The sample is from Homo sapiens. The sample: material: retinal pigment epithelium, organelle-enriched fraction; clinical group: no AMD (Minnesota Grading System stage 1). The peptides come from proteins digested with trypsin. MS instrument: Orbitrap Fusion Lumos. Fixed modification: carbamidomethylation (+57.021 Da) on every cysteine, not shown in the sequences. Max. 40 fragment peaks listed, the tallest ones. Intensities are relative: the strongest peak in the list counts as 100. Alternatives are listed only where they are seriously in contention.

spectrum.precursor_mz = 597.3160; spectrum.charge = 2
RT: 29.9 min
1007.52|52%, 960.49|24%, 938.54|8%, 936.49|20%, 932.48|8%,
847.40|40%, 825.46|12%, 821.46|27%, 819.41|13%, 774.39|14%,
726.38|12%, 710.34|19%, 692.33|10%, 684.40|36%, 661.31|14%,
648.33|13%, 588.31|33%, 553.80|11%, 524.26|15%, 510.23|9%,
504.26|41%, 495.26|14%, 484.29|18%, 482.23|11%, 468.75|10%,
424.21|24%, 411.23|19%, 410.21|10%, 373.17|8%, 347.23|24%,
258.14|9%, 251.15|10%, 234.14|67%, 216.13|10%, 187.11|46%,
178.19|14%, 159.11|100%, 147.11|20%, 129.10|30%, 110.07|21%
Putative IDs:
* SVADHSLHLSK | 0.99
Modifications: none
Monoisotopic mass: 1192.6200 Da
Precursor error: -2.2 ppm
Protein match: Peroxiredoxin-4 (PRDX4, Q13162)
Protein's organism: Homo sapiens
Precursor neutral mass: 1192.617 Da
Specificity: one end was not made by the enzyme
Order not shown by the fragments: S6-L7
Annotation:
110.07	immonium H
129.10	y1-H2O
147.11	y1
159.11	a2
187.11	b2
216.13	y2-H2O
234.14	y2
251.15	int. LH
258.14	b3
347.23	y3
373.17	b4
411.23	y7^2
424.21	b8^2
468.75	y8^2
482.23	a5
484.29	y4
495.26	y9-H2O^2
504.26	y9^2
510.23	b5
524.26	b10^2
553.80	y10^2
588.31	precursor-H2O^2
684.40	y6
692.33	b7-H2O
710.34	b7
819.41	a8
821.46	y7
847.40	b8
936.49	y8
960.49	b9
1007.52	y9